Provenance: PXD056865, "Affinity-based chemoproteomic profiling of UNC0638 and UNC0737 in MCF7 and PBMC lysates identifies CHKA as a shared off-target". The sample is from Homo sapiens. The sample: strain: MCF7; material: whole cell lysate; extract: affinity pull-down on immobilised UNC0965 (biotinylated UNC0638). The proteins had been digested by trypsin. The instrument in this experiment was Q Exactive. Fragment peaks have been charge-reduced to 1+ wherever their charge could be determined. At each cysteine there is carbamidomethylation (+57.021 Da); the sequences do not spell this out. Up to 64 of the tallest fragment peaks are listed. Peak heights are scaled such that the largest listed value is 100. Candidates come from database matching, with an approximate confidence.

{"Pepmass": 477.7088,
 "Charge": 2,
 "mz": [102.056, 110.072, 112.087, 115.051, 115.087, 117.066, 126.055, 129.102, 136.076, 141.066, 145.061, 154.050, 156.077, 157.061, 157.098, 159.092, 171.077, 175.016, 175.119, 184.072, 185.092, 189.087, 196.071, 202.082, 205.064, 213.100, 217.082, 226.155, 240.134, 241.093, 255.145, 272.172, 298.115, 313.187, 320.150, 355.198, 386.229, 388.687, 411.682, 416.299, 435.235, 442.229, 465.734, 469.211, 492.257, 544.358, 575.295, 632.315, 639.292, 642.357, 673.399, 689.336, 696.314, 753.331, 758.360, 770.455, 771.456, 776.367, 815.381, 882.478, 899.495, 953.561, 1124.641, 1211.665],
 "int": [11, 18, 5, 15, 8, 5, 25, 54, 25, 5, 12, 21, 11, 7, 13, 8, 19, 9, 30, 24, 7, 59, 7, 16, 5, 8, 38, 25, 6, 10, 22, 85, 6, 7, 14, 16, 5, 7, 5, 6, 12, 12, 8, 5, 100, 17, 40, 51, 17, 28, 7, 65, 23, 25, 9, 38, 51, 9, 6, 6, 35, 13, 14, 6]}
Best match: GGSGGM[+15.9949]GYPR
Confidence in the match: almost certain
Calculated monoisotopic mass: 953.4025 Da | Mass error: +0.6 ppm | Intensity explained: 47% | Backbone bonds with an ion: 8 of 9 | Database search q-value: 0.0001 | Source protein: GTP-binding protein 10 (GTPBP10, A4D1E9) | Species: Homo sapiens | Precursor neutral mass: 953.403 Da | Residues the ladder does not order: none
Interpreted peaks: 112.09 immonium R-NH3 | 115.05 b2 | 136.08 immonium Y | 175.12 y1 | 184.07 b3-H2O | 202.08 b3 | 241.09 b4-H2O | 255.15 y2-NH3 | 272.17 y2 | 298.12 b5-H2O | 320.15 y5 2+ | 411.68 y8-H2O 2+ | 435.24 y3 | 492.26 y4 | 575.30 y5-CH4SO | 632.32 y6-CH4SO | 639.29 y5 | 689.34 y7-CH4SO | 696.31 y6 | 753.33 y7 | 776.37 y8-CH4SO